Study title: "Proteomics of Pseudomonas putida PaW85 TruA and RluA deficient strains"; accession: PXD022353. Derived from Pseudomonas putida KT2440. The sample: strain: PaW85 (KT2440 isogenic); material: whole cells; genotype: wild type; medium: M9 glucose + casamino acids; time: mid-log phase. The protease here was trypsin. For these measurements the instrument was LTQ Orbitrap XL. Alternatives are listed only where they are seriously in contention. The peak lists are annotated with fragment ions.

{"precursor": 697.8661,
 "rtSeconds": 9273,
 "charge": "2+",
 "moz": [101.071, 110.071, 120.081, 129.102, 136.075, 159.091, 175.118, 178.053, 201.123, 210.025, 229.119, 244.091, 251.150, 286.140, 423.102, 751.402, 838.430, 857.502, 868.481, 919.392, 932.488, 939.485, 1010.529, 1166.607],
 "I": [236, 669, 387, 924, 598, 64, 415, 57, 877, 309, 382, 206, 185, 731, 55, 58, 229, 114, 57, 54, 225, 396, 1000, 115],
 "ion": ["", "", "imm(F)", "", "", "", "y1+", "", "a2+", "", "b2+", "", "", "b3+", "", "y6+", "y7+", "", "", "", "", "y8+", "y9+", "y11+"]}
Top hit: DIGVATSTTNLFR (prob. 99%)
Modifications: none
Theoretical neutral mass: 1393.7201 Da
Share of listed intensity explained: 55%
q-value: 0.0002
Protein's organism: Pseudomonas putida
Neutral mass: 1393.718 Da